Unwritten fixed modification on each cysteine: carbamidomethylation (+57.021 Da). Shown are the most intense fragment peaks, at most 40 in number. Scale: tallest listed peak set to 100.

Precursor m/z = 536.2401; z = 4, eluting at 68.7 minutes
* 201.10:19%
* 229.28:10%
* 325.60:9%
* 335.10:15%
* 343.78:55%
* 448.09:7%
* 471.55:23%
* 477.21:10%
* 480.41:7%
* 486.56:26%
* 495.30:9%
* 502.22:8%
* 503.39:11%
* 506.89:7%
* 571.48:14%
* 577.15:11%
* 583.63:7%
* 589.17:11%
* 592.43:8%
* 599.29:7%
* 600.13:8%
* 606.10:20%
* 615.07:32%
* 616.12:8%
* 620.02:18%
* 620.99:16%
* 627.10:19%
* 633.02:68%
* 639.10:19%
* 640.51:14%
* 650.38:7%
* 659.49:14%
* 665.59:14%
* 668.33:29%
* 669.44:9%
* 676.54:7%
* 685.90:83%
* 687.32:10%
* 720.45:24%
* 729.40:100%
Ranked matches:
1. DIFNGRKYEDMSPSTHNM - near certain
Modified residues: none
Elemental formula: C90H136N26O31S2
Backbone bonds with an ion: 5 of 17
Measured neutral mass: 2140.931 Da
Order not fixed by the main ion series: D1-D10, M11-S12, T15-H16, N17-M18
Peak labels: y4+ (502.22), y5+ (589.17), y6++ (343.78), b10++ (620.02), b16+++ (627.10), a2+ or y3++ (201.10)

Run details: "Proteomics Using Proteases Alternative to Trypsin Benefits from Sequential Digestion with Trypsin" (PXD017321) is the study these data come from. Material from Schizosaccharomyces pombe OY26 was analysed. Recorded for this sample: strain: oy26; material: whole cell lysate; extract: in-gel digest with AspN. Proteolysis: Asp-N. MS/MS on LTQ Orbitrap Elite, fragmentation by CID. Low-resolution MS/MS; allow 0.5 m/z on fragment masses.